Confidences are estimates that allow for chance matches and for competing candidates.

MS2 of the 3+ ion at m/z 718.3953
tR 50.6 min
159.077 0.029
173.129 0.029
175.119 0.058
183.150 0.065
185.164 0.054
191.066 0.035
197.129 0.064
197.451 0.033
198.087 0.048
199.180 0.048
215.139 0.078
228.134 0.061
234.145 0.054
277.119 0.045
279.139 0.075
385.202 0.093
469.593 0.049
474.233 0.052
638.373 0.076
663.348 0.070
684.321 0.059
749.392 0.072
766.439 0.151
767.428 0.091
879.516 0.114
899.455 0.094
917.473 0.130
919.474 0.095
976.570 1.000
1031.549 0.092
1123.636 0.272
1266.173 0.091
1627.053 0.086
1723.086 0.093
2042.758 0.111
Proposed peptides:
- EIEKSTQTIFPLQNVHIR [90%]
Calculated mass: 2152.1641 Da; Species: Candida albicans; Measured neutral mass: 2152.164 Da; Stretches of unproven order: E1-I9, N14-I17
Ions assigned:
- 175.119: y1+ +R
- 638.373: y5+
- 766.439: y6+ +Q
- 879.516: y7+ +L
- 976.570: y8+ +P
- 1123.636: y9+ +F
- 899.455: b8-H2O+
- 215.139: a2+

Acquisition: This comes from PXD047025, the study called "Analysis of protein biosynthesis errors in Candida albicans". The sample was taken from Candida albicans. The sample: strain: T0; genotype: wild type; material: cells; medium: YPD; time: exponential phase (OD 1.0-1.5). Digestion of the proteins employed trypsin. Data acquired on Q Exactive.